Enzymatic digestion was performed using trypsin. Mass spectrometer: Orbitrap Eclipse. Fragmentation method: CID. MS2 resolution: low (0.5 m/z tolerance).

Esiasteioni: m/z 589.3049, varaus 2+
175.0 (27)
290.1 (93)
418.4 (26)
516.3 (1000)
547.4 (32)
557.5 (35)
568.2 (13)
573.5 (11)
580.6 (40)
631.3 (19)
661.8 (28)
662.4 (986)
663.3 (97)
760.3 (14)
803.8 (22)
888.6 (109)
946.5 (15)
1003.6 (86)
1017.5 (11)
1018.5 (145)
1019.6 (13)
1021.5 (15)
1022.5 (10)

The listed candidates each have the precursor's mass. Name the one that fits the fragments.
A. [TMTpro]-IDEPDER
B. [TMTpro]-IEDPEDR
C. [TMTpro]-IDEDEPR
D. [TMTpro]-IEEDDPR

B fits best. Matched b and y ions per candidate: 6 for A, 10 for B, 6 for C and 6 for D.

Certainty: 99%
Identified fragments: 175.0 y1, 290.1 y2, 418.4 b1, 516.3 y4, 547.4 b2, 580.6 parent-H2O++, 662.4 b3, 663.3 b3 M+1, 760.3 y6, 888.6 b5, 1003.6 b6